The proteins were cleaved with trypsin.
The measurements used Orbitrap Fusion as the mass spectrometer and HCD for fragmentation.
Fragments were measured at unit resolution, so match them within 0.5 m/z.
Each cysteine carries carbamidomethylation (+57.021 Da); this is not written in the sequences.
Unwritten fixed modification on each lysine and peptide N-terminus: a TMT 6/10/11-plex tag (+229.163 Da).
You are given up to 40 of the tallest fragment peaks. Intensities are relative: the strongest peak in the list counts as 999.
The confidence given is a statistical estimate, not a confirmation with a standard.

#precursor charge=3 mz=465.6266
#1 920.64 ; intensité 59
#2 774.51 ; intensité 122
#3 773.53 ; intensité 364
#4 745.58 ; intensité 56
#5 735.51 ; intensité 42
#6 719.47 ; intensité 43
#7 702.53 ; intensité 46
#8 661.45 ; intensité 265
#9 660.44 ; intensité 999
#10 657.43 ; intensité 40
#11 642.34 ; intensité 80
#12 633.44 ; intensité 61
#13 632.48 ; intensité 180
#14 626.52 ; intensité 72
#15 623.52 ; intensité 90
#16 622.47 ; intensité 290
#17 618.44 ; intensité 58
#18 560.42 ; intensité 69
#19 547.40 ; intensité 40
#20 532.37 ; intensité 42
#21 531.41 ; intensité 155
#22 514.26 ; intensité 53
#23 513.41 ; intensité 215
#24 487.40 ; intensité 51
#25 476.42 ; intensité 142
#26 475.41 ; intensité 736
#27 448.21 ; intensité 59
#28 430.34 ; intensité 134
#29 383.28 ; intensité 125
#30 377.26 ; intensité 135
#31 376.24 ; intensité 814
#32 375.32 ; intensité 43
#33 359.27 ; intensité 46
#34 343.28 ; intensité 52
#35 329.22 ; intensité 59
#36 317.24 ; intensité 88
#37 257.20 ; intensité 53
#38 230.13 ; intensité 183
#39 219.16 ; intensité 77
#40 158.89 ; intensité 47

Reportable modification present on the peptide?
The answer is no.

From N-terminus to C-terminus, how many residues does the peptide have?
8 residues.

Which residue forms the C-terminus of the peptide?
Lysine (K)

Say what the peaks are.
317.24 [b1], 376.24 [y1], 377.26 [y1 isotope], 430.34 [b2], 475.41 [y2], 476.42 [y2 isotope], 513.41 [b3-H2O], 514.26 [b3-H2O isotope], 531.41 [b3], 532.37 [b3 isotope], 622.47 [y3], 623.52 [y3 isotope], 632.48 [a4], 642.34 [b4-H2O], 660.44 [b4], 661.45 [b4 isotope], 735.51 [y4], 773.53 [b5], 774.51 [b5 isotope], 920.64 [b6]

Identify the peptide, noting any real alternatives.
SLTELFVK
Estimated confidence: very strong, 99%

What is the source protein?
CCA tRNA nucleotidyltransferase 1, mitochondrial (TRNT1, Q96Q11), residues 47 to 54.

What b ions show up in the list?
b1, b2, b3, b4, b5 and b6.

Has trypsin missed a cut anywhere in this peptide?
It has none.